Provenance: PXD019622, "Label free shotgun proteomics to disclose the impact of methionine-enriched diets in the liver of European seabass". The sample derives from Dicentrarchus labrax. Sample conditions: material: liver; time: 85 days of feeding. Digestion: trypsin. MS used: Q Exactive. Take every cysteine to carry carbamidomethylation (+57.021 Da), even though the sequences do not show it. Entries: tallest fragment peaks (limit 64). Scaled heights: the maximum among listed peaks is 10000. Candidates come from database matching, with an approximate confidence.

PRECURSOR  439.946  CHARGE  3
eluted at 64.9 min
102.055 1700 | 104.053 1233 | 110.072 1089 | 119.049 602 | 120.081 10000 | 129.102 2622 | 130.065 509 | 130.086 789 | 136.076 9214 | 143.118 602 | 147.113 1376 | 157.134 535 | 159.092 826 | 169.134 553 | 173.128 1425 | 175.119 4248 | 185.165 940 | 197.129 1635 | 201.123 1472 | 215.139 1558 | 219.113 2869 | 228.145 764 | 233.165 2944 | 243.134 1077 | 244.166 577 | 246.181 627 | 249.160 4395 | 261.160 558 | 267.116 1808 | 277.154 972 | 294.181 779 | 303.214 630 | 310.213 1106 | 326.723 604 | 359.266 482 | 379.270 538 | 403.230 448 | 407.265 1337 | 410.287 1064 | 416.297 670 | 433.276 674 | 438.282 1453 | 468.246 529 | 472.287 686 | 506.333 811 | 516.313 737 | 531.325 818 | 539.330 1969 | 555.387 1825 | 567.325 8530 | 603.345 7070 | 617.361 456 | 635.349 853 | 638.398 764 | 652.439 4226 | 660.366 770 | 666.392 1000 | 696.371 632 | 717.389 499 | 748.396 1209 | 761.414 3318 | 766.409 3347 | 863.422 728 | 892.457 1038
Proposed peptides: {"RAPLEVPPVIVK": "confident, 99%"}
Calculated mass: 1316.8180 Da; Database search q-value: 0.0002; Protein: Constitutive coactivator of PPAR-gamma-like protein 2 (fam120c, A0A8P4GN28); Location: 612-623; Organism: Dicentrarchus labrax; Observed mass: 1316.816 Da; Order taken from the database: R1-A2, P3-L4, P8-V9
Peaks accounted for:
ion	m/z
immonium E	102.06
y1-H2O	129.10
y1-NH3	130.09
y1	147.11
b2	228.15
y2	246.18
y6^2+	326.72
y3	359.27
a4	410.29
b4	438.28
a5	539.33
y5	555.39
b5	567.33
a6	638.40
y6	652.44
b6	666.39